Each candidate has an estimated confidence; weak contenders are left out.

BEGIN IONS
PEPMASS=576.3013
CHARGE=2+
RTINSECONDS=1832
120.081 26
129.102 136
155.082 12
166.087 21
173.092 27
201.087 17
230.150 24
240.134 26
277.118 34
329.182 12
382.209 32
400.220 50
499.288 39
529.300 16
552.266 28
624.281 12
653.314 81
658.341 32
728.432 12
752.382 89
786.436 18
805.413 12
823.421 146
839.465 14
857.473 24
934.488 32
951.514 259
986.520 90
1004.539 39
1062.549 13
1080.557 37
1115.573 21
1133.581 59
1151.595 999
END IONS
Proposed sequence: AEKAVTKEEF
Estimated probability: 99%
Not ruled out: none found
Theoretical neutral mass: 1150.5870 Da; Precursor mass error: +0.9 ppm; Matched intensity: 85%; Bonds covered: 9 of 9
Interpreted peaks: F immonium at 120.08, y1 at 166.09, a2 at 173.09, b2 at 201.09, TK internal at 230.15, y2-H2O at 277.12, b3 at 329.18, b4-H2O at 382.21, b4 at 400.22, b5 at 499.29, y4 at 552.27, y5 at 653.31, b7 at 728.43, y6 at 752.38, y7-H2O at 805.41, y7 at 823.42, b8-H2O at 839.47, b8 at 857.47, y8-NH3 at 934.49, y8 at 951.51, b9 at 986.52, y9-H2O at 1062.55, y9 at 1080.56, precursor at 1151.60

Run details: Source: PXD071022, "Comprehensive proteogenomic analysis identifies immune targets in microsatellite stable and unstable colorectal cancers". Biological source: Homo sapiens. Conditions of this sample: material: primary tumor tissue (colon); clinical group: colorectal signet ring cell carcinoma; extract: HLA class I peptides (W6/32 immunoprecipitation). No protease was used to prepare these peptides. MS/MS acquired on Orbitrap Ascend.